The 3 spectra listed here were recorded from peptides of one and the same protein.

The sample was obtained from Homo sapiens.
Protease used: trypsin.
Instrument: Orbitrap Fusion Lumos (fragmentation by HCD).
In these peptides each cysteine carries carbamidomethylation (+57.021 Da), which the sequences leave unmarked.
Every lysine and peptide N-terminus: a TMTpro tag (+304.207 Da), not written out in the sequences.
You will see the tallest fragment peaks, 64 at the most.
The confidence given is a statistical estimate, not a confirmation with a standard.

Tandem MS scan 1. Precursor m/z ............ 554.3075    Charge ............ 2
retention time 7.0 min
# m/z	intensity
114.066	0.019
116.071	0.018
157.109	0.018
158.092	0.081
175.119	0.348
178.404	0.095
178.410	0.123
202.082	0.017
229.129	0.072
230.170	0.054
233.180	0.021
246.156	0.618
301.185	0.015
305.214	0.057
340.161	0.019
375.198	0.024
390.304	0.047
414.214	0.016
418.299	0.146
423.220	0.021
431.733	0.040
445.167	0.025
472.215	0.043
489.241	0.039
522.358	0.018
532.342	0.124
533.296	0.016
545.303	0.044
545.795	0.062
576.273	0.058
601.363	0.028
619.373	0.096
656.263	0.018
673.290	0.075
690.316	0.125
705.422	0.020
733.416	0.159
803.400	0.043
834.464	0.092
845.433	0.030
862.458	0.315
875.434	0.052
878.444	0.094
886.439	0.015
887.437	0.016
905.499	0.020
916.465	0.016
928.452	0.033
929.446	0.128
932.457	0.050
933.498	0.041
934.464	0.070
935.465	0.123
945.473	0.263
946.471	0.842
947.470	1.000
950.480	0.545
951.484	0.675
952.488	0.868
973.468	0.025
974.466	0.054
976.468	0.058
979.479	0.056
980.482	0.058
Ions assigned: 175.119 = y1, 246.156 = y2, 375.198 = y3, 489.241 = y4, 576.273 = y5, 690.316 = y6, 418.299 = b1, 532.342 = b2, 619.373 = b3, 733.416 = b4, 862.458 = b5, 933.498 = b6, 157.109 = y1-H2O, 158.092 = y1-NH3, 229.129 = y2-NH3, 472.215 = y4-NH3, 673.290 = y6-NH3, 601.363 = b3-H2O, 845.433 = b5-NH3, 916.465 = b6-NH3, 390.304 = a1, 705.422 = a4, 834.464 = a5, 905.499 = a6, 545.303 = p-H2O++, 545.795 = p-NH3++, 445.167 = NSNE internal, 305.214 = intact tag
Matches:
#1 LNSNEAR, 99%

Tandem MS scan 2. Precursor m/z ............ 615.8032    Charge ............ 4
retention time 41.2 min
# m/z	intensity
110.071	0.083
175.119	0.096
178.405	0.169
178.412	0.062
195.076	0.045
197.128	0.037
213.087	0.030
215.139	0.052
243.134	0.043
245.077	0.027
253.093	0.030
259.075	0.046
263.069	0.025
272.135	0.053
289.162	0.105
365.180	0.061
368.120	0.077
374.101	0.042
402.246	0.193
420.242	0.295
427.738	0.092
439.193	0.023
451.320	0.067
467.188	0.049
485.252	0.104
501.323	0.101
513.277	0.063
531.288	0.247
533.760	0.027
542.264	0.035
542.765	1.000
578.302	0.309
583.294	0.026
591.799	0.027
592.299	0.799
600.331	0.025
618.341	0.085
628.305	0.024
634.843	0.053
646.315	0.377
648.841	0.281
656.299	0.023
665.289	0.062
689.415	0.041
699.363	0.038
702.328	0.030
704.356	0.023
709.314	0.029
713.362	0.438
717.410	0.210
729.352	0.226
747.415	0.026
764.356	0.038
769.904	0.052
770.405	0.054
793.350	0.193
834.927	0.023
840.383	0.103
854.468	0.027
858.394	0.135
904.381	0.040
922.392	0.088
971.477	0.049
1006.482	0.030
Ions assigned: 175.119 = y1, 289.162 = y2, 402.246 = y3, 531.288 = y4, 646.315 = y5, 793.350 = y6, 922.392 = y7, 420.242 = b1, 618.341 = b3, 717.410 = b4, 854.468 = b5, 427.738 = b5++, 485.252 = b6++, 542.765 = b7++, 592.299 = b8++, 648.841 = b9++, 713.362 = b10++, 769.904 = b11++, 272.135 = y2-NH3, 513.277 = y4-H2O, 628.305 = y5-H2O, 729.352 = y6-CH4SO, 858.394 = y7-CH4SO, 904.381 = y7-H2O, 971.477 = y8-CH4SO, 600.331 = b3-H2O, 533.760 = b7-H2O++, 583.294 = b8-H2O++, 704.356 = b10-H2O++, 689.415 = a4, 215.139 = LE-CO internal, 243.134 = LE internal, 245.077 = DE internal, 253.093 = HD internal, 263.069 = M(ox)D internal, 368.120 = HDD internal, 467.188 = VHDD internal, 665.289 = PTVHDD internal, 110.071 = H immonium, 770.405 = b11++ isotope
Matches:
#1 DPTVHDDVLELEM(ox)DELNR, 99%

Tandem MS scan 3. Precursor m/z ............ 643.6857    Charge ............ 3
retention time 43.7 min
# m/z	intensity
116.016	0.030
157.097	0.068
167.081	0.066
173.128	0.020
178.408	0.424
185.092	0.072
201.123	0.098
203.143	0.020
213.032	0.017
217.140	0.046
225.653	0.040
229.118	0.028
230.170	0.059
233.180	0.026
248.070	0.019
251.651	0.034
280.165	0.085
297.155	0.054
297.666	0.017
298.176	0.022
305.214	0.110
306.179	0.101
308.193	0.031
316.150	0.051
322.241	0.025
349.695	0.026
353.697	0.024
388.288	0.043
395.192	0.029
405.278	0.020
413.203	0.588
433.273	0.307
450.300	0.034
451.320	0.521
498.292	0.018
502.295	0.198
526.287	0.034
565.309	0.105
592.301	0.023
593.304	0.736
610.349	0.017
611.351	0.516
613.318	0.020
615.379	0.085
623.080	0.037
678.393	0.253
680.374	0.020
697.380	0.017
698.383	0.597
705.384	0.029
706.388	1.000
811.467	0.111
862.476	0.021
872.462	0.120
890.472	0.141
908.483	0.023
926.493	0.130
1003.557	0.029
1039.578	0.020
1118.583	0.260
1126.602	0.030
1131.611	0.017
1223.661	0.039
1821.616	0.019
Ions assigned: 451.320 = y1, 611.351 = y2, 306.179 = y2++, 698.383 = y3, 349.695 = y3++, 811.467 = y4, 926.493 = y5, 1039.578 = y6, 1126.602 = y7, 1223.661 = y8, 433.273 = b1, 593.304 = b2, 706.388 = b3, 890.472 = b5, 1003.557 = b6, 1118.583 = b7, 297.666 = y2-NH3++, 680.374 = y3-H2O, 908.483 = y5-H2O, 872.462 = b5-H2O, 405.278 = a1, 565.309 = a2, 678.393 = a3, 862.476 = a5, 157.097 = PS-CO internal, 167.081 = PS-H2O internal, 173.128 = SL-CO internal, 185.092 = PS internal, 201.123 = SL internal, 229.118 = LD internal, 248.070 = SC internal, 280.165 = LPS-H2O internal, 298.176 = LPS internal, 316.150 = SLD internal, 413.203 = PSLD internal, 526.287 = PSLDL internal, 613.318 = PSLDLS internal, 305.214 = intact tag
Matches:
#1 QCLPSLDLSCK, 99%

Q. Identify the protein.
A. DNA-dependent protein kinase catalytic subunit (PRKDC, P78527).